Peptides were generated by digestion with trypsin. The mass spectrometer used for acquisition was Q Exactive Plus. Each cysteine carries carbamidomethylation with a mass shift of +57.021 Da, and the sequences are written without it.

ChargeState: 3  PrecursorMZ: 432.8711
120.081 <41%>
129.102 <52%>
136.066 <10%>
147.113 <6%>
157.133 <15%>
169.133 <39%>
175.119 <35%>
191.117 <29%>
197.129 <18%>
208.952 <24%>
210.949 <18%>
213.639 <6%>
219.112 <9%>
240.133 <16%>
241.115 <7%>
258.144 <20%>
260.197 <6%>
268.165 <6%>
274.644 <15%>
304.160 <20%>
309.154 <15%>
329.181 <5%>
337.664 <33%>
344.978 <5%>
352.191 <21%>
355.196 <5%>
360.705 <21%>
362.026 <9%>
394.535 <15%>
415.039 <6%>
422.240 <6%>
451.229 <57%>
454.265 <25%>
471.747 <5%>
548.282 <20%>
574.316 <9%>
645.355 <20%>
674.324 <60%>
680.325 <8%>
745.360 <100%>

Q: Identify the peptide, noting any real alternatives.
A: KEPVAGS(+79.97)PFER
How sure: 0.99

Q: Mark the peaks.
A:
- imm F, 120.08
- PV-CO internal, 169.13
- y1, 175.12
- PV internal, 197.13
- b2-H2O, 240.13
- b2-NH3, 241.12
- b2, 258.14
- PVA internal, 268.17
- y4++, 274.64
- y2, 304.16
- y5-H3PO4++, 309.15
- y6-H3PO4++, 337.66
- b3, 355.20
- y3, 451.23
- b4, 454.27
- y4, 548.28
- y6-H3PO4, 674.32
- y7-H3PO4, 745.36